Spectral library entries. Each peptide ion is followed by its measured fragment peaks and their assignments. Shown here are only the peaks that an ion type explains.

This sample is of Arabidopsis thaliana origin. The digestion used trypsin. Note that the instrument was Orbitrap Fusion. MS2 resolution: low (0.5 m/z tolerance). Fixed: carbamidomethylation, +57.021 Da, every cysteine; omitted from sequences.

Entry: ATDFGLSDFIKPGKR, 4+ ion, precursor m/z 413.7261
145.1=11 (a2)
173.1=12 (b2)
175.1=23 (y1)
337.8=12 (b7-H2O(2+))
350.2=22 (y9(3+) or y6(2+))
360.2=12 (y3)
395.3=22 (b8-H2O(2+))
423.4=33 (y7(2+))
457.3=100 (y4)
458.3=35 (y4 13C)
481.0=29 (y8(2+))
492.2=17 (b5)
524.5=40 (y9(2+))
585.5=37 (y5)
698.4=35 (y6)
845.6=11 (y7)
Match probability: 99%